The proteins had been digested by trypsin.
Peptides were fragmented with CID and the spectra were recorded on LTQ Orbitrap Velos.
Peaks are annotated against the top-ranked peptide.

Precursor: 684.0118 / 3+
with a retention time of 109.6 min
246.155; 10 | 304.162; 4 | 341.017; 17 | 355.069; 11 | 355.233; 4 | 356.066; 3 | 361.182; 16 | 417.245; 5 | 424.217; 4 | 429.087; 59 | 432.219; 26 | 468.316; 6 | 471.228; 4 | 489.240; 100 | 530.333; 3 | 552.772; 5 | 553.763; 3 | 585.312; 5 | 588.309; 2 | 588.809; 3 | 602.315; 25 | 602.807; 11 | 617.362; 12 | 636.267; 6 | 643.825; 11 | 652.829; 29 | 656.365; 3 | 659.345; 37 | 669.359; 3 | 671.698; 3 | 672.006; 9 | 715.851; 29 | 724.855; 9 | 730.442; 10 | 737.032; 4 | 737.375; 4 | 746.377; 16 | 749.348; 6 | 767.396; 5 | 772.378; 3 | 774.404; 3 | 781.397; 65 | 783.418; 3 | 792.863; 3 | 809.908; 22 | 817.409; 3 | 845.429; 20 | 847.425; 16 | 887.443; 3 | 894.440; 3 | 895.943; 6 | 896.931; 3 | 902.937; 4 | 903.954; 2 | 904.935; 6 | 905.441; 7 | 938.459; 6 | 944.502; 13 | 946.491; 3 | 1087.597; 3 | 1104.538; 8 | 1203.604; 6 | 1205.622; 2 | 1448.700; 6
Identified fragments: y2 at 246.155, int FVG at 304.162, b3 at 355.233, y3 at 361.182, y9^2 at 424.217, y4 at 432.219, b4 at 468.316, y5-H2O at 471.228, y5 at 489.240, y12^2 at 553.763, y7 at 659.345, y8 at 746.377, b7 at 845.429, y9 at 847.425, y18-H2O^2 at 895.943, y18^2 at 904.935, y18^2 iso1 at 905.441, b8 at 944.502, y10 at 946.491, b10 at 1104.538, b11 at 1203.604, b14 at 1448.700
Top hit: IQLIDDFVGCVTSGLGADAR (prob. 99%)
Modified residues: none
Molecular formula: C88H144N24O30S
Error: -3.2 ppm
Bonds covered: 14 of 19
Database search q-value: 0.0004